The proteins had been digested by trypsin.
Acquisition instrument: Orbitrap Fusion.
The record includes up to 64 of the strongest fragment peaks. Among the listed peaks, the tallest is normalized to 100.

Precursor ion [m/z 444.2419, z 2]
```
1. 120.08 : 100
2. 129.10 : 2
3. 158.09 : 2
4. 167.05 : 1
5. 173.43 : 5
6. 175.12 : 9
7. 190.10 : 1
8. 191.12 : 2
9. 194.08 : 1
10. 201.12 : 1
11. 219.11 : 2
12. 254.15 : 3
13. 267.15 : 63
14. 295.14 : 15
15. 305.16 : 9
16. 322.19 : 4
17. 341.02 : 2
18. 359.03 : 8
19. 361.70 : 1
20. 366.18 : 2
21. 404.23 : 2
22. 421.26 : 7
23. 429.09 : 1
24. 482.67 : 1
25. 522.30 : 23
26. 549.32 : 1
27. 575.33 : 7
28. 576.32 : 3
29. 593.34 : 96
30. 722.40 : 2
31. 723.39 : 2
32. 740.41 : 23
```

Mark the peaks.
175.12 y1, 322.19 y2, 421.26 y3, 522.30 y4, 593.34 y5, 740.41 y6, 295.14 b2, 366.18 b3, 158.09 y1-NH3, 305.16 y2-NH3, 404.23 y3-NH3, 575.33 y5-H2O, 722.40 y6-H2O, 723.39 y6-NH3, 361.70 y6-H2O²⁺, 267.15 a2, 191.12 int FA-CO, 201.12 int TV, 219.11 int FA, 120.08 imm. F

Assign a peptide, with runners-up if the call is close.
FFATVFR
Probability correct: 99%
Other candidates: none in contention

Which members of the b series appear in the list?
b2 and b3.

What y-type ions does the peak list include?
y1, y2, y3, y4, y5 and y6.

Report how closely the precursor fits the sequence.
Error -1.0 ppm vs. calculated m/z 444.2423.